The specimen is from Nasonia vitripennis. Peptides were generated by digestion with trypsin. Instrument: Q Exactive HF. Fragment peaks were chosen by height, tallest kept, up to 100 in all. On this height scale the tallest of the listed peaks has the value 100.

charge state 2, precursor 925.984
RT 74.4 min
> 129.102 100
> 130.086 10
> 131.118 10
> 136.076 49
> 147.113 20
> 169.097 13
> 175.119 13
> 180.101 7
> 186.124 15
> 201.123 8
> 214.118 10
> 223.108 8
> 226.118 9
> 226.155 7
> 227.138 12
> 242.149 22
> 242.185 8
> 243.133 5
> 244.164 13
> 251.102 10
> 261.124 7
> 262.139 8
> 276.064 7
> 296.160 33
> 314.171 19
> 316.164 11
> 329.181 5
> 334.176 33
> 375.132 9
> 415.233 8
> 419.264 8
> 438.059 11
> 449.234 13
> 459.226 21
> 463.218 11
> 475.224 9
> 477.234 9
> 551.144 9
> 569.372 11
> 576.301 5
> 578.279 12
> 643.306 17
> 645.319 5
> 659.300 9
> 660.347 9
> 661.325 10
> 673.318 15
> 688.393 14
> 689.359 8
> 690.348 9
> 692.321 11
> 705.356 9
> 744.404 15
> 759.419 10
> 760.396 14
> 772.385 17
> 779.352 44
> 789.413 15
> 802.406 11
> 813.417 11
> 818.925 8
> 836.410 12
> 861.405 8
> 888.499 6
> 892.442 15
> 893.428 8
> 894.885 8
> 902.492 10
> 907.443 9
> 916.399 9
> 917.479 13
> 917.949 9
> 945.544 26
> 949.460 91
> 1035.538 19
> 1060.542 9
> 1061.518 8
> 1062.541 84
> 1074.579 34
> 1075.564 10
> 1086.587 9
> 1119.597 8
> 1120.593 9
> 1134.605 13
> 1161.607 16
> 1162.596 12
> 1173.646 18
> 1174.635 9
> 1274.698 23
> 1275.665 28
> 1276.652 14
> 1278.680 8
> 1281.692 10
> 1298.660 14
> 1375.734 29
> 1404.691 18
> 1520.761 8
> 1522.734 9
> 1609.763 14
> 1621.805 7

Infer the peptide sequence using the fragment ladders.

The precursor ion (m/z 925.984, charge 2+) has a neutral mass of 1849.953 Da.

y ladder, read from the C-terminal end, beginning with water plus a proton (19.018):
y1 147.113: +128.095 = K
y(n) 449.234: +302.121 = a stretch that the mass alone does not identify
y(n) 578.279: +129.045 = E
y(n) 692.321: +114.042 = N
y(n) 779.352: +87.031 = S
y(n) 892.442: +113.090 = L/I
y(n) 949.460: +57.018 = G
y(n) 1062.541: +113.081 = L/I
y(n) 1161.607: +99.066 = V
y(n) 1275.665: +114.058 = N
y(n) 1404.691: +129.026 = E
Remainder from the last y ion to MH+: 446.27 = a stretch that the mass alone does not identify

The b-ion series, read from the N-terminus, with a start of 1.007 (one proton):
b(n) 334.176: +333.169 = a stretch that the mass alone does not identify
b(n) 576.301: +242.125 = tentatively E + L/I, or K + N, order unknown
b(n) 690.348: +114.047 = N
b(n) 789.413: +99.065 = V
b(n) 902.492: +113.079 = L/I

b 334.176 plus y 1404.691 differs from the neutral mass plus two protons by 113.10 = L/I

Together the steps give <333.169>LENVLGLSNE<302.121>K, with each open stretch written as its mass. L is written for L/I.

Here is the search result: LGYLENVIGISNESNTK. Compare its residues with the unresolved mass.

LGY weighs 333.169, for the gap of 333.169.
SNT weighs 302.123, for the gap of 302.121.
The whole peptide comes to 1849.942 Da, against 1849.953 measured.

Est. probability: 0.90
Annotation:
- y1-H2O, 129.10
- y1-NH3, 130.09
- Y immonium, 136.08
- y1, 147.11
- b3-H2O, 316.16
- b3, 334.18
- y4, 449.23
- internal-GYLE, 463.22
- b5, 576.30
- y5, 578.28
- b6-NH3, 673.32
- b6, 690.35
- y6, 692.32
- b7-NH3, 772.39
- y7, 779.35
- b7, 789.41
- y8, 892.44
- b8, 902.49
- y9, 949.46
- y10, 1062.54
- y11, 1161.61
- y12, 1275.67
- y13, 1404.69